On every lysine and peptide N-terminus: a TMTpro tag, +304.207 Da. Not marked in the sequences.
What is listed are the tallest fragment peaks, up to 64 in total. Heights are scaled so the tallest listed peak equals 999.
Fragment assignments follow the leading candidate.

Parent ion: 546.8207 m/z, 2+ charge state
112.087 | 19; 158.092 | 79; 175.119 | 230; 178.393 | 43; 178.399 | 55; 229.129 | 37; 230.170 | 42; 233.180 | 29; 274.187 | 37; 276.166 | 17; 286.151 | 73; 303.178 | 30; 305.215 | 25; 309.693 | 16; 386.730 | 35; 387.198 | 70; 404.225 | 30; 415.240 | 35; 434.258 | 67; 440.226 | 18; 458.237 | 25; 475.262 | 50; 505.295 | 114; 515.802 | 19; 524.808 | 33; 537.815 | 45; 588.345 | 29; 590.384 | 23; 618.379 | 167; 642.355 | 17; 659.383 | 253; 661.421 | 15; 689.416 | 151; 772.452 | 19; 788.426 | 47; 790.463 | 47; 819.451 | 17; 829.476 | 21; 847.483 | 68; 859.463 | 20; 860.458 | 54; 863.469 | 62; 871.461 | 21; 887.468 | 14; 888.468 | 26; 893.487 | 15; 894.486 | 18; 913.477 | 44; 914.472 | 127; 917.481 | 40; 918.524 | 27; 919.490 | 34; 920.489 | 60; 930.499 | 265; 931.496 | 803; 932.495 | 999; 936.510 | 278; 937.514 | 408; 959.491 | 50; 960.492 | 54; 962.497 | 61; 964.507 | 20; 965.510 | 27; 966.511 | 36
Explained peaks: Imm-R-NH3 at 112.09, y1-NH3 at 158.09, y1 at 175.12, y2-NH3 at 229.13, y3-NH3 at 286.15, y3 at 303.18, intact tag at 305.22, y4-NH3 at 387.20, y4 at 404.23, b1 at 434.26, y5-NH3 at 458.24, y5 at 475.26, b2 at 505.30, parent-H2O++ at 537.82, y6 at 588.35, a3 at 590.38, b3 at 618.38, y7-NH3 at 642.36, y7 at 659.38, a4 at 661.42, b4 at 689.42, b5-H2O at 772.45, b5 at 790.46, b6-H2O at 829.48, b6 at 847.48, b7 at 918.52
Match: EALATGAR
Chance of being right: 99%
Next best: -
Mods: only the fixed ones | Chemical formula: C40[13C]7H82N12[15N]2O15 | Theoretical neutral mass: 1091.6260 Da | Share of listed intensity explained: 30% | Bonds covered: 7 of 7 | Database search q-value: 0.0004 | Organism: Saccharomyces cerevisiae | Stretches of unproven order: none

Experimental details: The sample under study is from Saccharomyces cerevisiae. Conditions of this sample: strain: W303; material: cells; genotype: wild type; medium: YEPD (yeast extract, peptone, glucose); method: TMT isobaric labelling. Proteins were cut into peptides with trypsin. The fragmentation method was HCD.